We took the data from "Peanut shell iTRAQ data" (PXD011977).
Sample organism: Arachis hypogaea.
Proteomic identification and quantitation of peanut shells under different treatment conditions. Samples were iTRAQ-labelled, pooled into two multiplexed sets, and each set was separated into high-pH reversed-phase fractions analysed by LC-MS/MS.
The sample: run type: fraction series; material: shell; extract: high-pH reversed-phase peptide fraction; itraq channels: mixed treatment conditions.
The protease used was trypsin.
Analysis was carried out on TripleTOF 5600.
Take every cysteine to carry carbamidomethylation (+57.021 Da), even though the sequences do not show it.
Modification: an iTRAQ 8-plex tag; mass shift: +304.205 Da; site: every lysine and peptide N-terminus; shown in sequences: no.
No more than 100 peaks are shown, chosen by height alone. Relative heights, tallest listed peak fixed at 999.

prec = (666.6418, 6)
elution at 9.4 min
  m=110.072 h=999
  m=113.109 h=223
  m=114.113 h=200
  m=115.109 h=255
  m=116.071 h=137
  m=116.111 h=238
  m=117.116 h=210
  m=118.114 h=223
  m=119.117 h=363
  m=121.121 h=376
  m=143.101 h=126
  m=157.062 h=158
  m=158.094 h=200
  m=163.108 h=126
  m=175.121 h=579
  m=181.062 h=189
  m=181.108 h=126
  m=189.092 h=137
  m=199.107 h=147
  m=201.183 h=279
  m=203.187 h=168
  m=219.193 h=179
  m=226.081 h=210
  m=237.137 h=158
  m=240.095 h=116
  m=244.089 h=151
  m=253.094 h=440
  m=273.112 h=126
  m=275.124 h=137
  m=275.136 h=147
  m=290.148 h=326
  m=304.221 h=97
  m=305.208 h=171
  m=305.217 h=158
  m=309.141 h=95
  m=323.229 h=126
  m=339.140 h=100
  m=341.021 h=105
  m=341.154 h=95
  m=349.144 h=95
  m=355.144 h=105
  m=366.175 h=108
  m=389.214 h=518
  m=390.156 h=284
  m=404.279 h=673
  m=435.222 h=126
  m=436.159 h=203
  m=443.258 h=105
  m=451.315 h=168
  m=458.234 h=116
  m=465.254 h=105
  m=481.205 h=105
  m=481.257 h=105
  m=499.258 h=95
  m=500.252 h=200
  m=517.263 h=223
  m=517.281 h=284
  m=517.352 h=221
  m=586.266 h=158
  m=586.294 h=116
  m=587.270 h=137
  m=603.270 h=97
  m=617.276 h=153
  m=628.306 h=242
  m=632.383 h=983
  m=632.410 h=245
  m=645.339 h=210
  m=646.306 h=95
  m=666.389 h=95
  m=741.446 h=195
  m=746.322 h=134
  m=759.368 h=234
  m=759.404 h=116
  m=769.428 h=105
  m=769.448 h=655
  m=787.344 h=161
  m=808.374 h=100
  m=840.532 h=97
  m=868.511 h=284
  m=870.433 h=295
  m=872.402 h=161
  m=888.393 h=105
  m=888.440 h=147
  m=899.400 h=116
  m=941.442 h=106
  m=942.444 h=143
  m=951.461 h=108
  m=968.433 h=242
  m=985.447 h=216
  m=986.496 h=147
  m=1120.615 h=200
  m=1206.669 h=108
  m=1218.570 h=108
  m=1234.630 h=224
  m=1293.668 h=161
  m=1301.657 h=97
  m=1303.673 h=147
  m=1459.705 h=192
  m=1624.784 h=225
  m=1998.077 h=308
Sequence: VLDHVHDNSSSEDQNSPVHHDINEPENQQVDR
Match probability: 0.90
Mods: only the fixed ones | Monoisotopic mass: 3993.8380 Da | Error: -7.7 ppm | Intensity explained: 50% | Bonds covered: 14 of 31 | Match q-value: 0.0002
Peaks accounted for:
| m/z | ion |
|---|---|
| 175.121 | y(1) |
| 290.148 | y(2) |
| 389.214 | y(3) |
| 517.281 | y(4) |
| 645.339 | y(5) |
| 759.368 | y(6) |
| 404.279 | b(1) |
| 632.383 | b(3) |
| 769.448 | b(4) |
| 868.511 | b(5) |
| 1120.615 | b(7) |
| 1234.630 | b(8) |
| 499.258 | b(11)^3 |
| 1624.784 | b(12) |
| 158.094 | y(1)-NH3 |
| 500.252 | y(4)-NH3 |
| 628.306 | y(5)-NH3 |
| 968.433 | y(8)-NH3 |
| 1303.673 | b(9)-H2O |
| 253.094 | internal-DH |
| 275.124 | internal-HH |
| 366.175 | internal-LDH |
| 110.072 | immonium H |
| 113.109 | reporter |
| 114.113 | reporter |
| 115.109 | reporter |
| 116.111 | reporter |
| 117.116 | reporter |
| 118.114 | reporter |
| 119.117 | reporter |
| 121.121 | reporter |